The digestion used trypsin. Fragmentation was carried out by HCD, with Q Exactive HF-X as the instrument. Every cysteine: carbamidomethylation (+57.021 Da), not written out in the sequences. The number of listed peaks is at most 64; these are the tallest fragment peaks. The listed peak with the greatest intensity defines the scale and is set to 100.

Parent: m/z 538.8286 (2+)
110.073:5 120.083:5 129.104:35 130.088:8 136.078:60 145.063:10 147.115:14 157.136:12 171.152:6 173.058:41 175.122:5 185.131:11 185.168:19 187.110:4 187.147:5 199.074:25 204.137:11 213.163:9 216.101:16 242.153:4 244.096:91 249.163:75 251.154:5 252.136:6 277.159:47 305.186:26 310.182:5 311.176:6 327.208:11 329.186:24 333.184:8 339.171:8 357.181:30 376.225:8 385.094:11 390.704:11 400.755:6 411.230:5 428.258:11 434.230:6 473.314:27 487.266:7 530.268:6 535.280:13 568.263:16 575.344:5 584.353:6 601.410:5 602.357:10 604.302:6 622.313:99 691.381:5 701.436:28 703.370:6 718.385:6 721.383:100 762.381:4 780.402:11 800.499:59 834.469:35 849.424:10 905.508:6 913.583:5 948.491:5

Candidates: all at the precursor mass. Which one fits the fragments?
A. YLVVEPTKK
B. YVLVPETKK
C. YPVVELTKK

A. In terms of matched b and y ions, the counts are 8 for A, 4 for B and 2 for C.

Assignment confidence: secure
Marked peaks:
249.163	a(2)
136.078	Imm-Y
800.499	y(7)
277.159	b(2)
129.104	y(1)-H2O
473.314	y(4)
147.115	y(1)
327.208	PTK internal
602.357	y(5)
130.088	y(1)-NH3
376.225	b(3)
584.353	y(5)-H2O
400.755	y(7)++
913.583	y(8)